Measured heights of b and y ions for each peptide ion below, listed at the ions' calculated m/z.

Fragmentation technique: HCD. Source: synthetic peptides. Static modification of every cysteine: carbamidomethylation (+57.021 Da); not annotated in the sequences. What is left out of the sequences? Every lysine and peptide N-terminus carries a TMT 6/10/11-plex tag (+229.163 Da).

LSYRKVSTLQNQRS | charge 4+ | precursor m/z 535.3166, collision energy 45
106.050 24 [y1]
262.151 24 [y2]
343.254 70 [b1]
375.229 27 [b4²⁺]
390.210 29 [y3]
402.597 9 [b6³⁺]
430.286 100 [b2]
431.608 11 [b7³⁺]
465.290 40 [b8³⁺]
502.985 40 [b9³⁺]
504.252 74 [y4]
545.671 36 [b10³⁺]
570.327 17 [y12³⁺]
583.686 50 [b11³⁺]
593.350 37 [b3]
626.372 49 [b12³⁺]
632.311 51 [y5]
695.404 23 [y10²⁺]
697.432 33 [b8²⁺]
745.395 44 [y6]
749.451 27 [b4]
818.003 16 [b10²⁺]
846.443 59 [y7]
933.475 50 [y8]
1032.543 20 [y9]

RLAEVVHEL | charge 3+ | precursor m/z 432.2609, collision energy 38
132.102 15 [y1]
193.639 4 [b1²⁺]
285.700 3 [b3²⁺]
350.221 97 [b4²⁺]
398.203 5 [y3]
399.755 90 [b5²⁺]
449.290 100 [b6²⁺]
499.355 1 [b2]
517.819 9 [b7²⁺]
570.393 2 [b3]
699.435 33 [b4]
798.503 40 [b5]
897.572 22 [b6]

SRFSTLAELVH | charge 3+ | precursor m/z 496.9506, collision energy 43
156.077 100 [y1]
237.155 2 [b2²⁺]
255.145 3 [y2]
404.729 7 [b5²⁺]
461.271 17 [b6²⁺]
473.303 2 [b2]
496.790 29 [b7²⁺]
561.311 40 [b8²⁺]
617.853 3 [b9²⁺]
808.451 5 [b5]
921.536 7 [b6]
992.573 11 [b7]
1121.615 24 [b8]

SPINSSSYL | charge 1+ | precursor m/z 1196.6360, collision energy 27
317.202 88 [b1]
414.255 3 [b2]
527.339 72 [b3]
641.382 68 [b4]
670.304 6 [y6]
728.414 56 [b5]
815.446 59 [b6]
880.441 100 [y8]
902.478 84 [b7]
1065.541 98 [b8]

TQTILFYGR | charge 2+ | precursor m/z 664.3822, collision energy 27
175.119 57 [y1]
232.140 14 [y2]
331.218 51 [b1]
395.204 14 [y3]
459.276 26 [b2]
542.272 18 [y4]
560.324 31 [b3]
673.408 66 [b4]
768.440 19 [y6]
786.492 100 [b5]
869.488 27 [y7]
933.561 83 [b6]
997.547 41 [y8]
1096.624 24 [b7]
1153.646 29 [b8]

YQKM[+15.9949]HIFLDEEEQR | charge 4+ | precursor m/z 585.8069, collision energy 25
303.178 17 [y2]
388.220 61 [b5³⁺]
425.914 89 [b6³⁺]
432.220 6 [y3]
474.937 56 [b7³⁺]
512.632 22 [b8³⁺]
513.296 22 [b4²⁺]
550.974 22 [b9³⁺]
561.263 11 [y4]
581.826 100 [b5²⁺]
589.788 6 [y9²⁺]
593.988 6 [b10³⁺]
637.003 6 [b11³⁺]
638.368 17 [b6²⁺]
680.017 11 [b12³⁺]
690.305 17 [y5]
805.332 44 [y6]
918.416 50 [y7]
1065.485 89 [y8]

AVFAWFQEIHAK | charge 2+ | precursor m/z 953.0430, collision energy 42
301.207 100 [b1]
376.276 55 [y1]
400.276 82 [b2]
447.313 58 [y2]
547.344 79 [b3]
584.372 56 [y3]
618.381 78 [b4]
697.456 16 [y4]
804.461 36 [b5]
826.498 5 [y5]
951.529 18 [b6]
954.557 8 [y6]
1079.588 14 [b7]
1101.625 6 [y7]
1208.630 16 [b8]
1321.714 4 [b9]

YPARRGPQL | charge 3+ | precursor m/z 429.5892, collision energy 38
132.102 16 [y1]
357.213 8 [y3]
359.216 11 [b4²⁺]
393.234 100 [b1]
437.266 8 [b5²⁺]
447.767 24 [y8²⁺]
465.777 5 [b6²⁺]
514.304 61 [b7²⁺]
561.323 8 [b3]
578.333 3 [b8²⁺]

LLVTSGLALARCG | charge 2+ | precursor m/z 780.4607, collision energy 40
236.070 23 [y2]
343.254 100 [b1]
392.171 5 [y3]
456.338 69 [b2]
463.208 11 [y4]
555.407 31 [b3]
576.292 9 [y5]
647.329 6 [y6]
656.454 10 [b4]
743.486 5 [b5]
760.413 4 [y7]
800.508 41 [b6]
817.435 10 [y8]
904.467 17 [y9]
913.592 23 [b7]
984.629 18 [b8]
1005.515 30 [y10]
1097.713 4 [b9]
1104.583 21 [y11]
1217.667 26 [y12]

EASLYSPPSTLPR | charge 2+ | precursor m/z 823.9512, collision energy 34
175.119 16 [y1]
272.172 33 [y2]
359.213 70 [b1]
385.256 9 [y3]
430.250 46 [b2]
517.282 51 [b3]
630.366 63 [b4]
670.388 10 [y6]
767.441 82 [y7]
793.429 59 [b5]
854.473 44 [y8]
880.461 100 [b6]
1017.536 49 [y9]
1130.620 25 [y10]
1217.652 34 [y11]
1262.647 6 [b10]
1288.690 51 [y12]
1375.731 9 [b11]

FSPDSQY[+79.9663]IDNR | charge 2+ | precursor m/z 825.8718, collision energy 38
175.119 18 [y1]
289.162 100 [y2]
377.239 28 [b1]
404.189 7 [y3]
464.271 27 [b2]
517.273 2 [y4]
561.323 1 [b3]
676.350 26 [b4]
760.303 2 [y5]
763.382 6 [b5]
891.441 9 [b6]
975.393 16 [y7]
1090.420 3 [y8]
1134.471 3 [b7]
1187.473 7 [y9]
1247.555 1 [b8]
1274.505 4 [y10]
1362.582 5 [b9]
1476.625 3 [b10]